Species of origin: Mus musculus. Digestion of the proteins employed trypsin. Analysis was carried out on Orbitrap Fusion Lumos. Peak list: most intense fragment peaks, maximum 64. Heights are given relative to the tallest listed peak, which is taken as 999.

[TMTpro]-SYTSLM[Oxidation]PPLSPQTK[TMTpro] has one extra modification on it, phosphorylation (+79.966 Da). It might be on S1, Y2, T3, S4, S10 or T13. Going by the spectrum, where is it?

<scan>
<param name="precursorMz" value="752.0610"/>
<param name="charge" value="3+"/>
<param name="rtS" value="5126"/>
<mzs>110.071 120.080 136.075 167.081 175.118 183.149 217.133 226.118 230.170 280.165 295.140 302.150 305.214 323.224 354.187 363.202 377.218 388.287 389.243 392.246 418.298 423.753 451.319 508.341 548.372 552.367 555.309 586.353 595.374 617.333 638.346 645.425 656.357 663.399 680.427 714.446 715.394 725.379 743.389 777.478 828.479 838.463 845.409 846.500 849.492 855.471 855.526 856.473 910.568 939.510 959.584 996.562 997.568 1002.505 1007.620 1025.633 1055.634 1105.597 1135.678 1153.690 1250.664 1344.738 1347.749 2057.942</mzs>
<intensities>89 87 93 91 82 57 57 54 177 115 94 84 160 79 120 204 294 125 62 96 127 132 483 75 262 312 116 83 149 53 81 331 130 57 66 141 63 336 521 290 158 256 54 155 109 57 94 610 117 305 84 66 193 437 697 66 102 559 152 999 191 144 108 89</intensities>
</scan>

So it is S10: [TMTpro]-SYTSLM[Oxidation]PPLS[Phospho]PQTK[TMTpro]. When tested against y2 at 552.367, y3 at 680.427 and y4 at 777.478, the placement at S10 holds and the placement at T13 does not. Modification at S10 explains b4 at 743.389 and b5 at 856.473; modification at S4 does not. The ion evidence from b3 at 656.357, b4 at 743.389 and b5 at 856.473 matches a modified S10 and not a modification on T3.

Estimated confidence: 99%
Ion assignments:
- 451.319: y1
- 552.367: y2
- 680.427: y3
- 777.478: y4
- 389.243: y4(2+)
- 392.246: b1
- 555.309: b2
- 656.357: b3
- 743.389: b4
- 856.473: b5
- 663.399: y3-NH3
- 846.500: y5-H3PO4
- 423.753: y5-H3PO4(2+)
- 959.584: y6-H3PO4
- 1153.690: y8-H3PO4
- 617.333: y8-H2O(2+)
- 638.346: b3-H2O
- 725.379: b4-H2O
- 838.463: b5-H2O
- 939.510: b6-CH4SO
- 715.394: a4
- 828.479: a5
- 226.118: PQ internal
- 136.075: Y immonium
- 305.214: intact tag